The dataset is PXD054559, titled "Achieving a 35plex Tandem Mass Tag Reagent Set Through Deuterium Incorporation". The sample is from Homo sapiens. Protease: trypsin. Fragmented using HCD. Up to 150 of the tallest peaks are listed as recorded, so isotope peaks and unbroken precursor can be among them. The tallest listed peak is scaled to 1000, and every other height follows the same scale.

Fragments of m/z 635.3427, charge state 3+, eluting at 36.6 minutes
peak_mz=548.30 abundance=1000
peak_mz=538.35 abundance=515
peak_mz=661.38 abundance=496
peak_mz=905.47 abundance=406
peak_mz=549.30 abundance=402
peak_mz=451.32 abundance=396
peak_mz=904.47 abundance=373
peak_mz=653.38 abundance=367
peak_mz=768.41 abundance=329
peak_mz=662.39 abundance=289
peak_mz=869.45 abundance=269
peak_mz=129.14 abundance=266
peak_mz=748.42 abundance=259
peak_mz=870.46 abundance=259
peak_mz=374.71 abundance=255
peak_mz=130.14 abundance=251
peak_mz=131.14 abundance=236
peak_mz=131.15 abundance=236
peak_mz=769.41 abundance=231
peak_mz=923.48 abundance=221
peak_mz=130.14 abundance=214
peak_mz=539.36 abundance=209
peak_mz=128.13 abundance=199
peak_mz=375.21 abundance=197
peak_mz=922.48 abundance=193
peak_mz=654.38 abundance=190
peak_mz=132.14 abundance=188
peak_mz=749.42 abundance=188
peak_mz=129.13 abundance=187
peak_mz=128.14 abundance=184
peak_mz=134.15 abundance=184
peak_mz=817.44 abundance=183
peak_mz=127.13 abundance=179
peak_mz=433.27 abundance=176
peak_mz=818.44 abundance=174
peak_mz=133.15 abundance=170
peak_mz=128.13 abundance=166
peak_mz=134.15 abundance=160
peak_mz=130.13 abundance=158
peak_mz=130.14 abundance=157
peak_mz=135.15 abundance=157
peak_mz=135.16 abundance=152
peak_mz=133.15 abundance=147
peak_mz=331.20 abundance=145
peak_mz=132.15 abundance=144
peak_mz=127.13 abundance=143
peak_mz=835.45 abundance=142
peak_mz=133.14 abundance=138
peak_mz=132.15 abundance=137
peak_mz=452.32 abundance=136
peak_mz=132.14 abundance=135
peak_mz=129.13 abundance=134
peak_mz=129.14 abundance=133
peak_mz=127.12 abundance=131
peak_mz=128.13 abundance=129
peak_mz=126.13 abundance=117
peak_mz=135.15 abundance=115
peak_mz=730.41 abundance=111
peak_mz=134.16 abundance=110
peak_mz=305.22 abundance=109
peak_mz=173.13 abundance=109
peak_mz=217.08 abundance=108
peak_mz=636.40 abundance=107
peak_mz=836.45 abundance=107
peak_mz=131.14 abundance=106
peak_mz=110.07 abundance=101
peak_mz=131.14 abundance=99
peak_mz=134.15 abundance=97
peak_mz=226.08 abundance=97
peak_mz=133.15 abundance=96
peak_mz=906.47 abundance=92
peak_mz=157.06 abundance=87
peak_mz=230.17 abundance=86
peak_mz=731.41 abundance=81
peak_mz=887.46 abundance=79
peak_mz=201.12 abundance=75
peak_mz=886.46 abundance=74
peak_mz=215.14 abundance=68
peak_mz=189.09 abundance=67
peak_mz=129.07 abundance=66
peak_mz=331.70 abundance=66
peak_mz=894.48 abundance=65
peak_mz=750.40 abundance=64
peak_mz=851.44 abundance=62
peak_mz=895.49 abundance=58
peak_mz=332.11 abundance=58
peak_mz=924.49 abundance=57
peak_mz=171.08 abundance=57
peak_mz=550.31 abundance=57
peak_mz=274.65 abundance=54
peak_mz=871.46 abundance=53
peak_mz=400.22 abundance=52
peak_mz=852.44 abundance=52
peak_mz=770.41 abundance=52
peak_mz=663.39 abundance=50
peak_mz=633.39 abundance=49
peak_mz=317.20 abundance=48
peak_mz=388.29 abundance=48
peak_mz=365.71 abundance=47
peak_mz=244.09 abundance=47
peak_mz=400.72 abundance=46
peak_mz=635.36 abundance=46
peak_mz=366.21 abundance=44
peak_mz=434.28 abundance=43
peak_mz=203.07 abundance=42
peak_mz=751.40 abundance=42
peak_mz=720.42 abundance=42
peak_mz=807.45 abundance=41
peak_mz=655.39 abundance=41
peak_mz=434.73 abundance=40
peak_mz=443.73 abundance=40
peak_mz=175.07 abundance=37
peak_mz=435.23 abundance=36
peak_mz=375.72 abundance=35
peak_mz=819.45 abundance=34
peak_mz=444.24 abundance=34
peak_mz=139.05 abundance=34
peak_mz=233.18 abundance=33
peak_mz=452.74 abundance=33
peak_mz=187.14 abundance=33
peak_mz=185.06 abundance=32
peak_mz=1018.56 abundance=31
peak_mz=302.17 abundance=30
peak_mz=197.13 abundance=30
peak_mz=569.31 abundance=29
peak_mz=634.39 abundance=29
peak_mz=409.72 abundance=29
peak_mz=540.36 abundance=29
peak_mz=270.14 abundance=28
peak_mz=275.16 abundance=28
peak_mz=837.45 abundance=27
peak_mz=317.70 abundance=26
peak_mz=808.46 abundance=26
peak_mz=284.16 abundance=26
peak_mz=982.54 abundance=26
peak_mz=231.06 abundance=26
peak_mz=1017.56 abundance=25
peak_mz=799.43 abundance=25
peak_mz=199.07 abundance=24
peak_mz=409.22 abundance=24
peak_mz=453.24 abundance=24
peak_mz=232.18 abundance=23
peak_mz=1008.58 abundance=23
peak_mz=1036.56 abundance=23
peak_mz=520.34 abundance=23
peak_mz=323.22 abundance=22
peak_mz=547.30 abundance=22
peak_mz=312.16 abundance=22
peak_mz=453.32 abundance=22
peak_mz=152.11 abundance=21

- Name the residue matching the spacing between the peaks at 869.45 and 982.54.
  Gap of 113.09 observed, consistent with residue mass 113.08 for leucine or isoleucine (L/I).

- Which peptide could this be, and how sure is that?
  [TMTpro]-QDLSSSLTDDSK[TMTpro]
Chance of being right: 99%

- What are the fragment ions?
    126.13 reporter
  127.12 reporter
  127.13 reporter
  127.13 reporter
  128.13 reporter
  128.13 reporter
  128.13 reporter
  128.14 reporter
  129.13 reporter
  129.13 reporter
  129.14 reporter
  129.14 reporter
  130.13 reporter
  130.14 reporter
  130.14 reporter
  130.14 reporter
  131.14 reporter
  131.14 reporter
  131.14 reporter
  131.15 reporter
  132.14 reporter
  132.14 reporter
  132.15 reporter
  132.15 reporter
  133.14 reporter
  133.15 reporter
  133.15 reporter
  133.15 reporter
  134.15 reporter
  134.15 reporter
  134.15 reporter
  134.16 reporter
  135.15 reporter
  135.15 reporter
  135.16 reporter
  157.06 int SS-H2O
  173.13 int LS-CO
  175.07 int SS
  185.06 int DS-H2O
  187.14 int LT-CO
  189.09 int TD-CO
  197.13 int LT-H2O
  199.07 int TD-H2O
  201.12 int LS
  203.07 int DS
  215.14 int LT
  217.08 int TD
  231.06 int DD
  284.16 int SLT-H2O
  302.17 int SLT
  305.22 intact tag
  332.11 int TDD
  433.27 b1
  434.28 b1 iso1
  451.32 y1
  452.32 y1 iso1
  453.32 y1 iso2
  520.34 y2-H2O
  538.35 y2
  539.36 y2 iso1
  540.36 y2 iso2
  548.30 b2
  549.30 b2 iso1
  550.31 b2 iso2
  633.39 a3
  634.39 a3 iso1
  635.36 y3-H2O
  653.38 y3
  654.38 y3 iso1
  655.39 y3 iso2
  661.38 b3
  662.39 b3 iso1
  663.39 b3 iso2
  720.42 a4
  730.41 b4-H2O
  731.41 b4-H2O iso1
  748.42 b4
  749.42 b4 iso1
  750.40 y4-H2O
  751.40 y4-H2O iso1
  768.41 y4
  769.41 y4 iso1
  770.41 y4 iso2
  807.45 a5
  808.46 a5 iso1
  817.44 b5-H2O
  818.44 b5-H2O iso1
  819.45 b5-H2O iso2
  835.45 b5
  836.45 b5 iso1
  837.45 b5 iso2
  851.44 y5-H2O
  852.44 y5-H2O iso1
  869.45 y5
  870.46 y5 iso1
  871.46 y5 iso2
  894.48 a6
  895.49 a6 iso1
  904.47 b6-H2O
  905.47 b6-H2O iso1
  906.47 b6-H2O iso2
  922.48 b6
  923.48 b6 iso1
  924.49 b6 iso2
  982.54 y6
  1017.56 b7-H2O
  1018.56 b7-H2O iso1

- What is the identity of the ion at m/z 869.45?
  The peak at m/z 869.45 is assigned to y5, which represents the last 5 residues (TDDSK), charge 1+.

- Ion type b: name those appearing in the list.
  b1, b2, b3, b4, b5 and b6.

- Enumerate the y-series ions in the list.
  y1, y2, y3, y4, y5 and y6.